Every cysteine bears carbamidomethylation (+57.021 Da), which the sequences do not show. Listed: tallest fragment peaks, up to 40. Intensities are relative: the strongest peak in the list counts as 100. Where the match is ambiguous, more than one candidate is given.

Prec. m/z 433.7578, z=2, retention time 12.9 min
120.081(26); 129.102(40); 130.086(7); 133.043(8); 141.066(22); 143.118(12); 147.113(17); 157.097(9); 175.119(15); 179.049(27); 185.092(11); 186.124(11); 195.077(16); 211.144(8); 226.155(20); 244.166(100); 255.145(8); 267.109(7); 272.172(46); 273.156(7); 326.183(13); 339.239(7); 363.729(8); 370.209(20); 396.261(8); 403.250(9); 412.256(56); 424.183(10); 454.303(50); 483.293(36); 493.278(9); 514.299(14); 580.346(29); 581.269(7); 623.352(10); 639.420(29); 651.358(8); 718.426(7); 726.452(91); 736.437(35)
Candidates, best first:
1. [Carbamyl]-PSGKPLPK | very high, 99%
Formula: C39H67N11O11; Cleavages seen: 5 of 7; Species: Homo sapiens; Order not shown by the fragments: G3-K4, P5-L6
Identified fragments: 147.113 y1+; 244.166 y2+; 454.303 y4+; 639.420 y6+; 726.452 y7+; 363.729 y7++; 141.066 b1+; 623.352 b6+; 129.102 y1-H2O+; 130.086 y1-NH3+; 226.155 y2-H2O+; 339.239 y3-H2O+; 267.109 b3-H2O+; 255.145 int. SGK-H2O; 273.156 int. SGK; 370.209 int. SGKP; 396.261 int. GKPL

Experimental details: Organism(s): Homo sapiens. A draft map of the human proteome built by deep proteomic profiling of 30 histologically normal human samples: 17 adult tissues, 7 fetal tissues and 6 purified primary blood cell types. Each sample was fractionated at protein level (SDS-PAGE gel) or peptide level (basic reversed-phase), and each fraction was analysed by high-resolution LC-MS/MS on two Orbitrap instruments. Sample conditions: clinical group: histologically normal; time: adult; material: monocytes; extract: basic reversed-phase peptide fractionation; method: basic reversed-phase fractionation, LTQ Orbitrap Elite; fraction: 15. The protease used was trypsin. Method used for fragmentation: HCD.